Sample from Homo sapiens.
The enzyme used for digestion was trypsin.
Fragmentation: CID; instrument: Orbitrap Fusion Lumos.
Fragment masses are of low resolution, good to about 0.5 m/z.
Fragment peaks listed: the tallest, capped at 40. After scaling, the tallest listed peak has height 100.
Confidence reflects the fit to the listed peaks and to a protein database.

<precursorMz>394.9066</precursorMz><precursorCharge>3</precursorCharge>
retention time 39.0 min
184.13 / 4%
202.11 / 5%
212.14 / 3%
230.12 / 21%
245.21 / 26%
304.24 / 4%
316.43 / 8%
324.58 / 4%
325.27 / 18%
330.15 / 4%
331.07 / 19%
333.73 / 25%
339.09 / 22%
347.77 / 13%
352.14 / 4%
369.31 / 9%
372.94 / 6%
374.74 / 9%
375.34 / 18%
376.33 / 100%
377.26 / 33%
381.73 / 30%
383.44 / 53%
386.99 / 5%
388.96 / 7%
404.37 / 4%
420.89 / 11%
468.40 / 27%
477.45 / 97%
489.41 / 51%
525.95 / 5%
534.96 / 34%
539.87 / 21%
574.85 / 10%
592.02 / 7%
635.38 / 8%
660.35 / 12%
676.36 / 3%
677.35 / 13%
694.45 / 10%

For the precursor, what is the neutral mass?
1181.698 Da, the result of (m/z minus 1.00728) times 3.

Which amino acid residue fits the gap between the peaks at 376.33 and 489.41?
A residue mass of 113.08, that of leucine or isoleucine (L/I), matches the observed gap of 113.08.

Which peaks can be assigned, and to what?
y1+ at 376.33, y2+ at 489.41, y2++ at 245.21, y5++ at 420.89, y6++ at 477.45, y7++ at 534.96, b2+ at 230.12, b6+ at 694.45, b6++ at 347.77, b7++ at 404.37, y6-H2O++ at 468.40, y7-H2O++ at 525.95, b2-H2O+ at 212.14, b3-H2O+ at 325.27, b6-H2O+ at 676.36, a2+ at 202.11, y1+ 13C at 377.26

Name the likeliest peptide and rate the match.
* NDIHTLLK(+229.16) | high

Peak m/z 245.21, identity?
The signal at m/z 245.21 corresponds to y2++, namely the last 2 residues (LK), charge 2+.

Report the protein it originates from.
Eukaryotic translation elongation factor 1 epsilon-1 (EEF1E1, O43324), residues 89 to 96.

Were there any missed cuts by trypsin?
Missed sites: 0.